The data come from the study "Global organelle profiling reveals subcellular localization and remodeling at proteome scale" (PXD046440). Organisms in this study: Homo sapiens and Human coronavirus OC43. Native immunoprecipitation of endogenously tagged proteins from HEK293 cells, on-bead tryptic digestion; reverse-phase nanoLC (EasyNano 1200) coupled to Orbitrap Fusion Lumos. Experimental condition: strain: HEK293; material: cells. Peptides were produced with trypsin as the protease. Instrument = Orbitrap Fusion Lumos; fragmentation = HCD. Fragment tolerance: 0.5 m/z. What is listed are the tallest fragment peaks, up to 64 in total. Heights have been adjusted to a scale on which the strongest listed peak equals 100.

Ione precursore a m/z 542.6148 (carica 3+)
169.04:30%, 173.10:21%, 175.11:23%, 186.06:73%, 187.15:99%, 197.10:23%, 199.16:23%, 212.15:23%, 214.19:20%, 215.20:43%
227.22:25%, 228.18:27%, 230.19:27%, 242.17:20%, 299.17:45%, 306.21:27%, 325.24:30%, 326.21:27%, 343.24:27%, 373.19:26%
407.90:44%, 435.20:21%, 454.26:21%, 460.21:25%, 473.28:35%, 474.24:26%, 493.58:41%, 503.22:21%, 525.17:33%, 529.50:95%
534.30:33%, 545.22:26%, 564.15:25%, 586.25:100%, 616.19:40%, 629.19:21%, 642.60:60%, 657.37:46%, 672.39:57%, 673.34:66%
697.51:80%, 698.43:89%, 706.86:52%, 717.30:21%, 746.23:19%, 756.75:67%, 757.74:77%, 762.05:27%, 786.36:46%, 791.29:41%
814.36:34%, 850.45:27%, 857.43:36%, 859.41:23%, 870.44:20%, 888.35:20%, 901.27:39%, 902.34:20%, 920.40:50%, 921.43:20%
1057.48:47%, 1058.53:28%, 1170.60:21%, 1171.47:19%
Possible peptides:
#1 LTQILHENLEEMR	0.99
Modified residues: none | Formula: C69H116N20O23S | Monoisotopic mass: 1624.8243 Da | Precursor mass error: -1.1 ppm | Bond coverage: 11 of 12 | Protein match: Centromere-associated protein E (CENPE, Q02224) | Residues: 1670-1682 | Species: Homo sapiens | Order taken from the database: N8-L9
Annotation:
y1	175.11
y2	306.21
y3	435.20
y4	564.15
y6	791.29
y7	920.40
y8	1057.48
y8^2	529.50
y9	1170.60
y9^2	586.25
y10^2	642.60
y12^2	756.75
b2	215.20
b3	343.24
b2-H2O	197.10
b3-H2O	325.24
a2	187.15
y7 iso1	921.43
y8 iso1	1058.53
y9 iso1	1171.47